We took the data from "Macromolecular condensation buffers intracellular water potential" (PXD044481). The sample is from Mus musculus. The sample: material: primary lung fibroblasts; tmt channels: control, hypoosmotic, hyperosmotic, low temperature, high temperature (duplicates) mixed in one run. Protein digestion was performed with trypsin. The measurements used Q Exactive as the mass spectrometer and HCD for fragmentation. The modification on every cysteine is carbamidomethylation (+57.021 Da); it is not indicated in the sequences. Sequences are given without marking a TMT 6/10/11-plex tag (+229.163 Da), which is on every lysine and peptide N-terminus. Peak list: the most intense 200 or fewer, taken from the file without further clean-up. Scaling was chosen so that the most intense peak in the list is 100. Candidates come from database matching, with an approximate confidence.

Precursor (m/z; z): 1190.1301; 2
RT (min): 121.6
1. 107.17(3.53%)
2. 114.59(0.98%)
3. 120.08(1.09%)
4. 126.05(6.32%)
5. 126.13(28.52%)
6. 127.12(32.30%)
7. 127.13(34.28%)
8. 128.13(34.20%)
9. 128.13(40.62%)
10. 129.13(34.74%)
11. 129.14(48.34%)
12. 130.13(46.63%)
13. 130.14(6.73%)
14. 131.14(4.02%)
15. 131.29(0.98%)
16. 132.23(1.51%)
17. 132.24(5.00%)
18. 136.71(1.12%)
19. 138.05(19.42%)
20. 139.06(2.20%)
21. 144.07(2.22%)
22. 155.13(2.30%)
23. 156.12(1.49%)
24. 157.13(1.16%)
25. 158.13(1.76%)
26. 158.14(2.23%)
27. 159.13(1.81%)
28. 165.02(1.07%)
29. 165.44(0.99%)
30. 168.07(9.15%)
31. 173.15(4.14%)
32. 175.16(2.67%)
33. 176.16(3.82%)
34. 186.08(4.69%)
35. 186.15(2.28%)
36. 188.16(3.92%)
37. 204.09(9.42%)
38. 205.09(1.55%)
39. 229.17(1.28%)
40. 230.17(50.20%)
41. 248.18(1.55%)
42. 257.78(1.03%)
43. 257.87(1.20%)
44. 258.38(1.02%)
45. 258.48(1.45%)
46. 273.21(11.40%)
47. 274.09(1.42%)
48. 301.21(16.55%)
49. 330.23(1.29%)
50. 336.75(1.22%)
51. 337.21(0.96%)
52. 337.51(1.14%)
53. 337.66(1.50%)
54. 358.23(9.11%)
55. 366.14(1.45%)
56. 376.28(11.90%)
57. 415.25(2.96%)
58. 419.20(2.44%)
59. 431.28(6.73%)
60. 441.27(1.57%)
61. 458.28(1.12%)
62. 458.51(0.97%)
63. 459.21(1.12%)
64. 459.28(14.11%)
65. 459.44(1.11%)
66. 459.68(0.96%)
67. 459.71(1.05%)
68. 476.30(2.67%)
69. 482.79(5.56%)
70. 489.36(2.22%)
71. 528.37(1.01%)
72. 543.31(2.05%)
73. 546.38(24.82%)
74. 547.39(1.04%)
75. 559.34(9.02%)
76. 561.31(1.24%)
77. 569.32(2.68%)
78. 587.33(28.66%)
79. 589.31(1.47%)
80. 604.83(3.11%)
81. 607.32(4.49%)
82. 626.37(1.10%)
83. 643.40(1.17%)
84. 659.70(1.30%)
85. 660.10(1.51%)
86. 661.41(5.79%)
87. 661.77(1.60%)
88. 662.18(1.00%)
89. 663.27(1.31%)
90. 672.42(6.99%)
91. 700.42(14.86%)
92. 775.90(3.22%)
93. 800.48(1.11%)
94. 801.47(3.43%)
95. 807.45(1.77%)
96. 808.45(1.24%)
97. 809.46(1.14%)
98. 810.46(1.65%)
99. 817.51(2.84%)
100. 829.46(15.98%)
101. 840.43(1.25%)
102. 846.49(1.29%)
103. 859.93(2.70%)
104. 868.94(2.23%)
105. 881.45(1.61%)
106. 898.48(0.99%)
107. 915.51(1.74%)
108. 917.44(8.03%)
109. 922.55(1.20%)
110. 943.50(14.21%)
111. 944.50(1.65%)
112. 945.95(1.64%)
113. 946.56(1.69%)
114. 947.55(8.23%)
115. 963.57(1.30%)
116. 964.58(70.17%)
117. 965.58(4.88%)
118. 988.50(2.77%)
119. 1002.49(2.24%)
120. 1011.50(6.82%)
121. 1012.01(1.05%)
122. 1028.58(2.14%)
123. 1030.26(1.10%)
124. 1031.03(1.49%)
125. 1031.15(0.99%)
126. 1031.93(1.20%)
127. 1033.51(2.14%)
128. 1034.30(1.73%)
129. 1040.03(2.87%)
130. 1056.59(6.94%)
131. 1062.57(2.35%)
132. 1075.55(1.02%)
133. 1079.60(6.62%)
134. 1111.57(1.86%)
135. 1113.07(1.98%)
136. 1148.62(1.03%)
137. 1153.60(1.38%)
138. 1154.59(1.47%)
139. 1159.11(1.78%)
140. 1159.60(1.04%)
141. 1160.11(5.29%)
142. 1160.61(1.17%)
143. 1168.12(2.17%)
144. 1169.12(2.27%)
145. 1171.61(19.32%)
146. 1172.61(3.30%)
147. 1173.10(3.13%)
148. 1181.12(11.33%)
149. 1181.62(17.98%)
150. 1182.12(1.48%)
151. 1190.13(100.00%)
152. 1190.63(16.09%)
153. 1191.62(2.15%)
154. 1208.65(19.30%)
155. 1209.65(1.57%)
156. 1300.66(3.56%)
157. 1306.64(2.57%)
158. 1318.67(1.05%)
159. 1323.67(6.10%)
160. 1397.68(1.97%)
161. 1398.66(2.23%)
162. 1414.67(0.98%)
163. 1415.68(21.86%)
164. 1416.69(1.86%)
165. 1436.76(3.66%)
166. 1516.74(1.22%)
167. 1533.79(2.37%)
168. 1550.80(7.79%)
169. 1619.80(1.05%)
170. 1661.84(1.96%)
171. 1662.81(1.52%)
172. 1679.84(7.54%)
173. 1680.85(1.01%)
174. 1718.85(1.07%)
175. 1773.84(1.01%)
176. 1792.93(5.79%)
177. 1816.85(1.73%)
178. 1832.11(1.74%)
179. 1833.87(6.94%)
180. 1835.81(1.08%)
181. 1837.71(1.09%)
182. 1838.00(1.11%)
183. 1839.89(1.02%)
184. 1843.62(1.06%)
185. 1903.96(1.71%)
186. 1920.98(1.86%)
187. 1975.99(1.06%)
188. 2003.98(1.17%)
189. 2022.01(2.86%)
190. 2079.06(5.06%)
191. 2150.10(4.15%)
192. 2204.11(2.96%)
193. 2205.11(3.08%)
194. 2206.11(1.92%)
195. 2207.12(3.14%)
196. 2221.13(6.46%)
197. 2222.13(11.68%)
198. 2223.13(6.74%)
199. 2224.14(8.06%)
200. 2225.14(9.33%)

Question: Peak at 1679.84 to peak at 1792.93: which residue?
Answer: Observed difference: 113.09. Matching residue: leucine or isoleucine (L/I). Residue mass: 113.08.

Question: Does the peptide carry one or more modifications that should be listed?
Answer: No reportable modification.

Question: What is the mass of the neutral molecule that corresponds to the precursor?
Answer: (m/z − 1.00728) × 2 = 2378.246 Da.

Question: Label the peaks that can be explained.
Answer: 376.28 is y1, 489.36 is y2, 546.38 is y3, 661.41 is y4, 817.51 is y5, 964.58 is y6, 1079.60 is y7, 1208.65 is y8, 604.83 is y8++, 1323.67 is y9, 1436.76 is y10, 1550.80 is y11, 775.90 is y11++, 1679.84 is y12, 840.43 is y12++, 1792.93 is y13, 1920.98 is y14, 2022.01 is y15, 2079.06 is y16, 1040.03 is y16++, 301.21 is b1, 358.23 is b2, 459.28 is b3, 587.33 is b4, 700.42 is b5, 829.46 is b6, 943.50 is b7, 1056.59 is b8, 1171.61 is b9, 1300.66 is b10, 1415.68 is b11, 1718.85 is b13, 859.93 is b13++, 1833.87 is b14, 917.44 is b14++, 945.95 is b15++, 2003.98 is b16, 1002.49 is b16++, 528.37 is y3-H2O, 643.40 is y4-H2O, 800.48 is y5-NH3, 946.56 is y6-H2O, 947.55 is y6-NH3, 1062.57 is y7-NH3, 1306.64 is y9-NH3, 1661.84 is y12-H2O, 1662.81 is y12-NH3, 1903.96 is y14-NH3, 1031.03 is y16-H2O++, 441.27 is b3-H2O, 569.32 is b4-H2O, 1153.60 is b9-H2O, 1154.59 is b9-NH3, 1397.68 is b11-H2O, 1398.66 is b11-NH3, 1816.85 is b14-NH3, 273.21 is a1, 330.23 is a2, 431.28 is a3, 559.34 is a4, 672.42 is a5, 801.47 is a6, 915.51 is a7, 1975.99 is a16, 1181.12 is precursor-H2O++, 1181.62 is precursor-NH3++, 1190.13 is precursor++, 419.20 is internal DFR, 120.08 is Imm-F, 230.17 is intact tag, 126.13 is tag reporter, 127.12 is tag reporter, 127.13 is tag reporter, 128.13 is tag reporter, 128.13 is tag reporter, 129.13 is tag reporter, 129.14 is tag reporter, 130.13 is tag reporter, 130.14 is tag reporter, 131.14 is tag reporter, 547.39 is y3 13C, 965.58 is y6 13C, 1172.61 is b9 13C, 1182.12 is precursor-NH3++ 13C, 1190.63 is precursor++ 13C, 1209.65 is y8 13C, 1416.69 is b11 13C, 1680.85 is y12 13C

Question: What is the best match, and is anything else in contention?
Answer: AGTQIENIDEDFRDGLK
Confidence in the match: 99%
Not ruled out: n/a